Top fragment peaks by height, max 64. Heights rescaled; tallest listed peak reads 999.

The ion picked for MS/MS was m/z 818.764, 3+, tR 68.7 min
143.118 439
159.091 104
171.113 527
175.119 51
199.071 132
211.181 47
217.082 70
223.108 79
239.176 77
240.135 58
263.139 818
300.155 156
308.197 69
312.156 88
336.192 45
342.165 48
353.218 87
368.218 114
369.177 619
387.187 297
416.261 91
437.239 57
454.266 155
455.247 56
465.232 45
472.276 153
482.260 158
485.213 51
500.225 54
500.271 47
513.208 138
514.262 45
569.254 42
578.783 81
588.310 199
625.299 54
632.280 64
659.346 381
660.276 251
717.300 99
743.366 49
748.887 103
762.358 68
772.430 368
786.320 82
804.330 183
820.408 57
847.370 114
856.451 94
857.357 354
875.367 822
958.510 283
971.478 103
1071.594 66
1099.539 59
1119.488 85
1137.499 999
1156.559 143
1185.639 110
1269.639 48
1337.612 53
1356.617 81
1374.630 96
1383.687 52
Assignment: IREDQTIDQGINLWIAGDQIR
Assignment confidence: confident, 99%
Other contenders: -
Modifications: none
Elemental formula: C106H172N32O35
Calculated monoisotopic mass: 2453.2663 Da
Matched intensity: 23%
Bond coverage: 14 of 20
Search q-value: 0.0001
From protein: Aspartate-semialdehyde dehydrogenase (asd, A0A857DJ97)
Location: 295-315
Stretches of unproven order: I1-D4, Q5-T6, G17-D18, Q19-I20
Annotated peaks: 175.119 y(1), 416.261 y(3), 588.310 y(5), 659.346 y(6), 772.430 y(7), 958.510 y(8), 1071.594 y(9), 1185.639 y(10), 514.262 b(4), 743.366 b(6), 856.451 b(7), 971.478 b(8), 1099.539 b(9), 1156.559 b(10), 578.783 b(10)²⁺, 1269.639 b(11), 1383.687 b(12), 748.887 b(13)²⁺, 625.299 b(5)-NH3, 159.091 imm(W)

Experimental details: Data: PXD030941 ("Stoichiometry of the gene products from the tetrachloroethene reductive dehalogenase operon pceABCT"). Species: Dehalobacter restrictus. Peptides were generated by digestion with trypsin. Mass spectrometer: Orbitrap Exploris 480. Fragmentation method: HCD.